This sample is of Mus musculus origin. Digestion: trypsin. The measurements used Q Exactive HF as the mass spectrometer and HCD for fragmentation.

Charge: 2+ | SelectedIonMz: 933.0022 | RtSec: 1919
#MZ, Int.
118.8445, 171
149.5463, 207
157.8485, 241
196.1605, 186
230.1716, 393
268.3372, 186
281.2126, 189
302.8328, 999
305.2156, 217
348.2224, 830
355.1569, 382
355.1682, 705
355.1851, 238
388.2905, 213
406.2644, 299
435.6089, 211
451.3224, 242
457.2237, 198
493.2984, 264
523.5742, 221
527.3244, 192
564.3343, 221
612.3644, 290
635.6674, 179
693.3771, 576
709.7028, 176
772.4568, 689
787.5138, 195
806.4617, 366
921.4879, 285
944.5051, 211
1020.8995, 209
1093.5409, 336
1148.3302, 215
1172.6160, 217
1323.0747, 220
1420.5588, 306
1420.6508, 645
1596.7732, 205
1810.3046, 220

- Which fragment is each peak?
  451.3224 [y1+ +K[TMTpro]]; 772.4568 [y4+ +FSS]; 944.5051 [y6+ +GD]; 1172.6160 [y8+ +ID]; 406.2644 [b1+ +[TMTpro]-T]; 493.2984 [b2+ +S]; 564.3343 [b3+ +A]; 693.3771 [b4+ +E]; 806.4617 [b5+ +I]; 921.4879 [b6+ +D]; 1093.5409 [b8+ +GD]; 305.2156 [whole tag]

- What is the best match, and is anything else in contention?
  {"[TMTpro]-TSAEIDGDFSSK[TMTpro]": "99%"}